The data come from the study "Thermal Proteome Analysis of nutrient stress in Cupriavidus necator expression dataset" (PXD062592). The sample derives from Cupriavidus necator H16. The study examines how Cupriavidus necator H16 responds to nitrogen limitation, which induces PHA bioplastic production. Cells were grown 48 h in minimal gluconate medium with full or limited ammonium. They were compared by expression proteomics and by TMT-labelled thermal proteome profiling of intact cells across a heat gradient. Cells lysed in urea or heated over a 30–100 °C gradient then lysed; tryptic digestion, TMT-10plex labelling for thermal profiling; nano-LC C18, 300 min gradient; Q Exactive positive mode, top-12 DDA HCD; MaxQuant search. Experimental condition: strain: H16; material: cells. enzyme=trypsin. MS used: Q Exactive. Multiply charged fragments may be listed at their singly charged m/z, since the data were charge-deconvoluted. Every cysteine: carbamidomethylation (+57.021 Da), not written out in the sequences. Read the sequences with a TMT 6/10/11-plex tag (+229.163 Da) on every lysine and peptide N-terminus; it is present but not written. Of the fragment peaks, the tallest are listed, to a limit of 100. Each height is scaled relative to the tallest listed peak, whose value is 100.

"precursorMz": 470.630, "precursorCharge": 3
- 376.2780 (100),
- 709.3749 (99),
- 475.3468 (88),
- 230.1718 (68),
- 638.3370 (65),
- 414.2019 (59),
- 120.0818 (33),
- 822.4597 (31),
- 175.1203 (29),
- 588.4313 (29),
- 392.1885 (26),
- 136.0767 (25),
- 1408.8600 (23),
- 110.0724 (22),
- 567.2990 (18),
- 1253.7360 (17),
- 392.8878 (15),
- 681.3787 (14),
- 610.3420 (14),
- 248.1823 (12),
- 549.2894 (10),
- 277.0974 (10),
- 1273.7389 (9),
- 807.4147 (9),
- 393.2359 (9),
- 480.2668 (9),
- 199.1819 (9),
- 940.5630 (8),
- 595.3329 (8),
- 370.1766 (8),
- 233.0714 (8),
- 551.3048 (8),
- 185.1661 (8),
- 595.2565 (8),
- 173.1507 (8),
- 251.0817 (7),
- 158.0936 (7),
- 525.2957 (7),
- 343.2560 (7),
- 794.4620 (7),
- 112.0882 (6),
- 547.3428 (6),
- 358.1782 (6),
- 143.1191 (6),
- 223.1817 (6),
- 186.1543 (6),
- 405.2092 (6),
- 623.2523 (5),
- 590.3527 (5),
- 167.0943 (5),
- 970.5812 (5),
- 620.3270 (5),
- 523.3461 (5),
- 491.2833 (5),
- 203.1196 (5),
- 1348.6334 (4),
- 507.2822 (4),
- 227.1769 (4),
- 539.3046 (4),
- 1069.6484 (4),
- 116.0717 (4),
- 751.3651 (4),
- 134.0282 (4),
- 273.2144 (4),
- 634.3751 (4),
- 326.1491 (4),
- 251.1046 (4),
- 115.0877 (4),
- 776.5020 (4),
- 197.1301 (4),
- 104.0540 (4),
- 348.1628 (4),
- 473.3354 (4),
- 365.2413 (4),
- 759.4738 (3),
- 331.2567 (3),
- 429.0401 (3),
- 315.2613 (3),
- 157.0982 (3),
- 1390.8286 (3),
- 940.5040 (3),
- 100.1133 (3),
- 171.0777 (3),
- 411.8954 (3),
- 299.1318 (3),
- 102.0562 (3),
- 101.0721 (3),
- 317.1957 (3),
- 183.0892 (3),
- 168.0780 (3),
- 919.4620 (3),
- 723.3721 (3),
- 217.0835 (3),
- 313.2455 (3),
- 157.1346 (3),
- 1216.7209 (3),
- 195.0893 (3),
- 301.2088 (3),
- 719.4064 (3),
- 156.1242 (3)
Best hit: YSSAALLVK (55%); else YSSAAILVK (40%)
Precursor neutral mass: 1408.868 Da
Peak identities, taking the likeliest candidate: [(376.2780, "y1"), (475.3468, "y2"), (588.4313, "y3"), (393.2359, "b1"), (480.2668, "b2"), (567.2990, "b3"), (638.3370, "b4"), (709.3749, "b5"), (822.4597, "b6"), (549.2894, "b3-H2O"), (620.3270, "b4-H2O"), (365.2413, "a1"), (539.3046, "a3"), (610.3420, "a4"), (681.3787, "a5"), (794.4620, "a6"), (199.1819, "internal-LL-CO"), (227.1769, "internal-LL"), (136.0767, "immonium Y"), (230.1718, "intact tag")]